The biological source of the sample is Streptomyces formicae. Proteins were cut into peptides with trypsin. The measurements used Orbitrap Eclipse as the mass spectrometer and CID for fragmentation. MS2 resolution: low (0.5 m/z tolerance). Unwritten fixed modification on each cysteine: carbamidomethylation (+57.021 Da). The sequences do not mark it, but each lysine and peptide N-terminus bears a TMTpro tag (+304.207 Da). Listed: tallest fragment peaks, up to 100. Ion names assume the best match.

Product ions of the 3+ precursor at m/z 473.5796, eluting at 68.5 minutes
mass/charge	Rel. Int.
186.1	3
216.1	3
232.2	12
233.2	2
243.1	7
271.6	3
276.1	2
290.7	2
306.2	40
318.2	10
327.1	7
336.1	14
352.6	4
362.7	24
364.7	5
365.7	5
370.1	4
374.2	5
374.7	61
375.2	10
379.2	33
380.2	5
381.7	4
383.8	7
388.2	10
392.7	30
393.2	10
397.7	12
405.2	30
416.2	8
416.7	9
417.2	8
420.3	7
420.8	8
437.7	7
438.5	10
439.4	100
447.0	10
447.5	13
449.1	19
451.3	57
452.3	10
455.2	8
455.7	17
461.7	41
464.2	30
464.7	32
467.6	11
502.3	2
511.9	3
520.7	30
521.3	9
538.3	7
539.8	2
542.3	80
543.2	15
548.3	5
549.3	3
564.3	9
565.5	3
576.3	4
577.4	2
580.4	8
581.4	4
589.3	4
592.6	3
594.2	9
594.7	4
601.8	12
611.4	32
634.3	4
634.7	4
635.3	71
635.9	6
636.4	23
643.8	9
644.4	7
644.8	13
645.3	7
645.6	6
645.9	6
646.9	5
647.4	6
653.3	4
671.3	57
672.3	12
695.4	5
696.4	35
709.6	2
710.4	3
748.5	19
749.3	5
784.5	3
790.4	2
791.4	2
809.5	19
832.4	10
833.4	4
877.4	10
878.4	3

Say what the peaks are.
| m/z | ion |
|---|---|
| 232.2 | y2+ |
| 379.2 | y3+ |
| 542.3 | y4+ |
| 671.3 | y5+ |
| 336.1 | y5++ |
| 784.5 | y6+ |
| 392.7 | y6++ |
| 564.3 | b3+ |
| 635.3 | b4+ |
| 748.5 | b5+ |
| 374.7 | b5++ |
| 877.4 | b6+ |
| 439.4 | b6++ |
| 520.7 | b7++ |
| 594.2 | b8++ |
| 467.6 | p-H2O+++ |
| 380.2 | y3+ isotope |
| 543.2 | y4+ isotope |
| 565.5 | b3+ isotope |
| 672.3 | y5+ isotope |
| 749.3 | b5+ isotope |
| 878.4 | b6+ isotope |

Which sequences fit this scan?
1. SDGALEYFGR: almost certain, 99%

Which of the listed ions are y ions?
y2, y3, y4, y5 and y6.

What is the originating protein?
Siderophore biosynthesis non-ribosomal peptide synthetase modules (KY5_3423, A0A291Q9R1), residues 1950 to 1959.

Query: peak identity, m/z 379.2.
The peak at m/z 379.2 comes from y3+, that is, the last 3 residues (FGR), charge 1+.